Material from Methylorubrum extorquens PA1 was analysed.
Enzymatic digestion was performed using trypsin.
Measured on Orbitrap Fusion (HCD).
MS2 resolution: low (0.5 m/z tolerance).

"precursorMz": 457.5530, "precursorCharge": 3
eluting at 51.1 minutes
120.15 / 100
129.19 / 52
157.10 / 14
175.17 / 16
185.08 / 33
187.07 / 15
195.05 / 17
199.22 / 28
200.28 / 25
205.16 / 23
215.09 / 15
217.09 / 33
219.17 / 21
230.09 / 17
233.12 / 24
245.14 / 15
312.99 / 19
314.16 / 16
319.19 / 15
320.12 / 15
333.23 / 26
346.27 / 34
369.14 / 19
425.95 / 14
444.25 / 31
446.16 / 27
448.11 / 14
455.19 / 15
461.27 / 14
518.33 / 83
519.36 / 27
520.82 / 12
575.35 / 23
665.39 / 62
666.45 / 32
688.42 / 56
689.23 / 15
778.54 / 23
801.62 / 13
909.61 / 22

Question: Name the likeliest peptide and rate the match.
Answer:
1. DNTMMLFGDAKK | 0.99

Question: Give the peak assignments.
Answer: 346.27 (y3), 461.27 (y4), 518.33 (y5), 665.39 (y6), 333.23 (y6++), 778.54 (y7), 909.61 (y8), 455.19 (y8++), 520.82 (y9++), 230.09 (b2), 129.19 (y1-H2O), 444.25 (y4-NH3 or b4-H2O), 120.15 (immonium F), 519.36 (y5 iso1), 666.45 (y6 iso1)

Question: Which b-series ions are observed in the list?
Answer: b2.